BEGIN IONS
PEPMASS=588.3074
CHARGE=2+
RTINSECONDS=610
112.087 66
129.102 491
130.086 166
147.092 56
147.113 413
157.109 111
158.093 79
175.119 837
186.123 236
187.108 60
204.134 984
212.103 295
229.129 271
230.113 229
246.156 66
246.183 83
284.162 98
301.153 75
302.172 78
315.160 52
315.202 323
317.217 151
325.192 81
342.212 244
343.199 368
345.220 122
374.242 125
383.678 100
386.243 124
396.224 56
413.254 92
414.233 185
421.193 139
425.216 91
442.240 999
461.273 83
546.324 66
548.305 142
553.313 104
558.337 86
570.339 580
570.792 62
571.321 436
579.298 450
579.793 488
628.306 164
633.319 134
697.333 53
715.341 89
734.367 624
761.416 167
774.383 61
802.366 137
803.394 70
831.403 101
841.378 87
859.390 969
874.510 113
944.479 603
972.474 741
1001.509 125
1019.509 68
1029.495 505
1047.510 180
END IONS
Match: RLGN[+0.9840]GESSGLGK
Posterior probability: 0.98
Mods: deamidation on N4
Elemental formula: C47H82N16O19
Matched intensity: 59%
Bond coverage: 8 of 11
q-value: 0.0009
Neutral mass: 1174.600 Da
Assignments: y1 = 147.113; y2 = 204.134; y3 = 317.217; y4 = 374.242; y5 = 461.273; y6 = 548.305; y8 = 734.367; y11 = 1019.509; b4 = 442.240; b6 = 628.306; b7 = 715.341; b8 = 802.366; b9 = 859.390; b10 = 972.474; b11 = 1029.495; y1-H2O = 129.102; y1-NH3 = 130.086; y2-H2O = 186.123; y2-NH3 = 187.108; b4-NH3 = 425.216; b7-H2O = 697.333; b9-H2O = 841.378; b9-H2O^2+ = 421.193; a10 = 944.479; precursor-H2O^2+ = 579.298; precursor-NH3^2+ = 579.793; Imm-R-NH3 = 112.087

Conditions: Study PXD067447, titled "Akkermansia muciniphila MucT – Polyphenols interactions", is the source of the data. The sample was obtained from Akkermansia muciniphila ATCC BAA-835. Experimental condition: strain: MucT (ATCC BAA-835); material: cells; medium: basal medium; treatment: vehicle control; time: 21 h. Peptides were generated by digestion with trypsin. The measurements used Orbitrap Exploris 480 as the mass spectrometer and HCD for fragmentation.